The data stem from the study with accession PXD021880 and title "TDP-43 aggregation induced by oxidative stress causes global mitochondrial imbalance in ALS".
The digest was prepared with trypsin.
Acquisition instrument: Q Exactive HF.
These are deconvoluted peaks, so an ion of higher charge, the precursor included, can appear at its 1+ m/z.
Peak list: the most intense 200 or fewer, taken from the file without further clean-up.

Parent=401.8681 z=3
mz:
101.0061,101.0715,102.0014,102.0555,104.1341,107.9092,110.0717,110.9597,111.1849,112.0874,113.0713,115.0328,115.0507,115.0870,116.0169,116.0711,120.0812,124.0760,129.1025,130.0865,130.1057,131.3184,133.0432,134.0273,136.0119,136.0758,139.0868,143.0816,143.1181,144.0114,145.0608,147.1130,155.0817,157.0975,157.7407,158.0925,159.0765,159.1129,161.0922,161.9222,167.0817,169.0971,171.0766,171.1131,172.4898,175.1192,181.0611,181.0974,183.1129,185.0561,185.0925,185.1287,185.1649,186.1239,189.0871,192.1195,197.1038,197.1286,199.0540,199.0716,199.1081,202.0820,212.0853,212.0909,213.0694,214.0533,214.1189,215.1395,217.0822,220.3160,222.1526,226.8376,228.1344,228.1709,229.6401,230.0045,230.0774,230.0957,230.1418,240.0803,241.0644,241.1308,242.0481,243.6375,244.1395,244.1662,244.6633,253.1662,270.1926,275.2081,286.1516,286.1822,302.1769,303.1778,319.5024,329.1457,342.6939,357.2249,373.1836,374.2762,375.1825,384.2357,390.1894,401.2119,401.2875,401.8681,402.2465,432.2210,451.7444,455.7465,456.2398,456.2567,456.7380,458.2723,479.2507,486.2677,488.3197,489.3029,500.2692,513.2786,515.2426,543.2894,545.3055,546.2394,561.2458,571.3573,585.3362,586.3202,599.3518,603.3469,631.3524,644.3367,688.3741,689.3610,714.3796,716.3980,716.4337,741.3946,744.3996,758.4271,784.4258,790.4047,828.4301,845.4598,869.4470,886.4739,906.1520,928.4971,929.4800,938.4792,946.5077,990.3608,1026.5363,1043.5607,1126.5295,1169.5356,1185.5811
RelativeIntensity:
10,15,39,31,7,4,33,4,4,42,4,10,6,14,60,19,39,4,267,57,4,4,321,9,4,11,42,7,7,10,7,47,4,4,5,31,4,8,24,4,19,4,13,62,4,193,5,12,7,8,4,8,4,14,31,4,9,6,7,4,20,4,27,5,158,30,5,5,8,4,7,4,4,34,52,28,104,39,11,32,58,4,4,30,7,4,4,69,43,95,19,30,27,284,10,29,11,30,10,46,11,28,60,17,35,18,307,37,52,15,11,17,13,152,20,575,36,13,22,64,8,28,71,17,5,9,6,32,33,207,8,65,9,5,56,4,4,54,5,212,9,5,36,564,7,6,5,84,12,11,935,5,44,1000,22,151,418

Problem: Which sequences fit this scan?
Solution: C[+57.0215]PTSGRLEQR
Confidence: very high

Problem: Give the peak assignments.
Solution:
y9	1043.5607
y8	946.5077
y7	845.4598
a1	133.0432
y2	303.1778
y6	758.4271
y1	175.1192
y8-H2O	928.4971
y4	545.3055
y9-H2O++	513.2786
internal-PT-CO	171.1131
y6-NH3	741.3946
y9-NH3	1026.5363
internal-RL	270.1926
imm. R-NH3	112.0874
a2	230.0957
y3	432.2210
y7-NH3	828.4301
b2-H2O	240.0803
internal-TS	189.0871
y1-NH3	158.0925
imm. E	102.0555
internal-TS-CO	161.0922
internal-PT	199.1081
y2-NH3	286.1516
p+++	401.8681
internal-GRLE	456.2567
imm. Q	101.0715
internal-TS-H2O	171.0766
y8-NH3	929.4800
internal-PT-H2O	181.0974
y5-NH3++	342.6939
b9++	515.2426
internal-SG	145.0608

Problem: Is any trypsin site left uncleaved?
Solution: 1; cleavage was missed after R6.